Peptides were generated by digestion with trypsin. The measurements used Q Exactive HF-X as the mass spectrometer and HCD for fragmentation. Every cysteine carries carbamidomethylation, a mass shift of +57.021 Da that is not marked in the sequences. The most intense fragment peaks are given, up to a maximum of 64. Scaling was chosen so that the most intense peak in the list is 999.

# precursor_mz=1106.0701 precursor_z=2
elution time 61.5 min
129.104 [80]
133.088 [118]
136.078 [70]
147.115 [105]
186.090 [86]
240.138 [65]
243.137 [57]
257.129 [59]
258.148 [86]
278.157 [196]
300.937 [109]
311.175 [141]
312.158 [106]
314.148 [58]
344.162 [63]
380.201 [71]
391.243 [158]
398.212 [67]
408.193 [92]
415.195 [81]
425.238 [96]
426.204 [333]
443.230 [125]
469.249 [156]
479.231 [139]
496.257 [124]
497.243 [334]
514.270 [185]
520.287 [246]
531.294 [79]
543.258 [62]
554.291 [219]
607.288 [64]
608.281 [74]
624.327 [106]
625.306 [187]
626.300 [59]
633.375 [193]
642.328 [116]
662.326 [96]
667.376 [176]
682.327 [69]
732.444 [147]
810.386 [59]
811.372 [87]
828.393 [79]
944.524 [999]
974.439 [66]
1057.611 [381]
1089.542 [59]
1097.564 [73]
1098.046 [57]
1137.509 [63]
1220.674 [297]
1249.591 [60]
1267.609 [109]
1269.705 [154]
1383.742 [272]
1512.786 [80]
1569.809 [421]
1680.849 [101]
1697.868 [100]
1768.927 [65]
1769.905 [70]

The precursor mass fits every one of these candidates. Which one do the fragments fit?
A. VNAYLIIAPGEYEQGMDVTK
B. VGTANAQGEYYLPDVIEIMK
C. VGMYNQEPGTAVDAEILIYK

Choice B, VGTANAQGEYYLPDVIEIMK. Match counts for b and y ions: 1 for A, 19 for B and 1 for C.

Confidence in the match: confident, 99%
Peaks accounted for:
| m/z | ion |
|---|---|
| 129.104 | a(2) |
| 136.078 | imm. Y |
| 147.115 | y(1) |
| 186.090 | int(AN) |
| 240.138 | b(3)-H2O |
| 243.137 | int(IE) |
| 257.129 | int(ANA) |
| 258.148 | b(3) |
| 278.157 | y(2) |
| 311.175 | b(4)-H2O |
| 312.158 | int(PDV) |
| 314.148 | int(NAQ) |
| 344.162 | int(GTAN) |
| 391.243 | y(3) |
| 426.204 | b(5)-NH3 |
| 443.230 | b(5) |
| 496.257 | b(6)-H2O |
| 497.243 | b(6)-NH3 |
| 514.270 | b(6) |
| 520.287 | y(4) |
| 554.291 | int(PDVIE) |
| 625.306 | b(7)-NH3 |
| 633.375 | y(5) |
| 642.328 | b(7) |
| 667.376 | int(PDVIEI) |
| 682.327 | b(8)-NH3 |
| 732.444 | y(6) |
| 810.386 | b(9)-H2O |
| 811.372 | b(9)-NH3 |
| 828.393 | b(9) |
| 944.524 | y(8) |
| 974.439 | b(10)-NH3 |
| 1057.611 | y(9) |
| 1097.564 | parent-NH3(2+) |
| 1137.509 | b(11)-NH3 |
| 1220.674 | y(10) |
| 1249.591 | b(12)-H2O |
| 1267.609 | b(12) |
| 1383.742 | y(11) |
| 1512.786 | y(12) |
| 1569.809 | y(13) |
| 1680.849 | y(14)-NH3 |
| 1697.868 | y(14) |